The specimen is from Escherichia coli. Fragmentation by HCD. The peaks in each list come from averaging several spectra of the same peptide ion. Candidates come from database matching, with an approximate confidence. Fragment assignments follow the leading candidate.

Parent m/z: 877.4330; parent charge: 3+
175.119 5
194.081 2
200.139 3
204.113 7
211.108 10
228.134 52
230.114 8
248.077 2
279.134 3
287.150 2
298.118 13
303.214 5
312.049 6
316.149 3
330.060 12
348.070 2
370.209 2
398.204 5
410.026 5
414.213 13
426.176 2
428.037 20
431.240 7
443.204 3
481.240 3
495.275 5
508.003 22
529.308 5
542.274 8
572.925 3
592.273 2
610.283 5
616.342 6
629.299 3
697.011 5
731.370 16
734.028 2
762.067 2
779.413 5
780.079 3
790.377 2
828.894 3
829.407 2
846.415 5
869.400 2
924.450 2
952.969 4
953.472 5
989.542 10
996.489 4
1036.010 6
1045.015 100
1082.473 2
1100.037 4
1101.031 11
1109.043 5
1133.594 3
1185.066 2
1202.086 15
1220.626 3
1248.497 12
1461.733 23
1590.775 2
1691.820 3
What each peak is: 175.119 [y1 +R], 303.214 [y2 +K], 529.308 [y4 +PE], 616.342 [y5 +S], 989.542 [y8 +PIY], 495.275 [y8(2+)], 1133.594 [y10 +GS], 1220.626 [y11 +S], 1461.733 [y14 +PGS], 731.370 [y14(2+)], 1590.775 [y15 +E], 1691.820 [y16 +T], 846.415 [y16(2+)], 952.969 [y19(2+) +GGV], 996.489 [y20(2+) +S], 1045.015 [y21(2+) +P], 1109.043 [y22(2+) +Q], 1202.086 [y23(2+) +W], 228.134 [b2 +VQ], 414.213 [b3 +W], 542.274 [b4 +Q], 1036.010 [y21-18(2+)], 1100.037 [y22-18(2+)], 211.108 [b2-17], 200.139 [a2], 398.204 [PSGGV internal], 443.204 [QWQ internal], 953.472 [y19(2+) M+1]
Rank 1: VQWQPSGGVTEPGSSGSPIYSPEKR, 99%
Mods: none | Elemental formula: C115H176N32O39 | Calculated mass: 2629.2772 Da